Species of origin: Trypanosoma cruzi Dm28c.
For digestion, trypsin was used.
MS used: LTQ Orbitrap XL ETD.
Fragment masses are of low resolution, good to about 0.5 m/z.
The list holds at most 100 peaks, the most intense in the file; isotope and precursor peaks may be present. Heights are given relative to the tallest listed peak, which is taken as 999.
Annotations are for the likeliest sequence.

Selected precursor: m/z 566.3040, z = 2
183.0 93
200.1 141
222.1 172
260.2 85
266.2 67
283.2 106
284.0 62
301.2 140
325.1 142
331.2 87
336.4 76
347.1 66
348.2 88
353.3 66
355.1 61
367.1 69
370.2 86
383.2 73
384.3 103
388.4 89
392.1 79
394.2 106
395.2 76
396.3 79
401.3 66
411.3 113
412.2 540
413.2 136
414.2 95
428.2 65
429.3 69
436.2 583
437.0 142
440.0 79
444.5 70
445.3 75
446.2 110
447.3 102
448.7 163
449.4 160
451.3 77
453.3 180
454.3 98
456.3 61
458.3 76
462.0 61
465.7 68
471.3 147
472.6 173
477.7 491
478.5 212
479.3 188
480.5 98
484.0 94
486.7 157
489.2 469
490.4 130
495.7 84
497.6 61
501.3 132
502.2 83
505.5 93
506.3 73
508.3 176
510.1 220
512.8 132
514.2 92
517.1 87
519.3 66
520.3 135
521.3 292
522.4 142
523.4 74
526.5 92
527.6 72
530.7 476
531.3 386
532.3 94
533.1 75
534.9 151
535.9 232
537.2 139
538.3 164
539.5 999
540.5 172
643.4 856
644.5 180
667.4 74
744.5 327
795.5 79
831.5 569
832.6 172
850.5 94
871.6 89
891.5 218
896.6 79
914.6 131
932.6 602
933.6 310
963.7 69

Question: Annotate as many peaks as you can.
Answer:
- b2-NH3, 183.0
- b2, 200.1
- b3-H2O, 283.2
- b3, 301.2
- y3-NH3, 331.2
- y3, 348.2
- b4-H2O, 370.2
- y4-H2O, 429.3
- b5, 489.2
- b5 isotope, 490.4
- y10^2+, 530.7
- y6, 643.4
- y6 isotope, 644.5
- b7-H2O, 667.4
- y7, 744.5
- y8, 831.5
- y8 isotope, 832.6
- y9, 932.6
- y9 isotope, 933.6

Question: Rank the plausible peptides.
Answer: AQTSTPVVNSK - 99%

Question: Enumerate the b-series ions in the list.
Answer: b2, b3 and b5.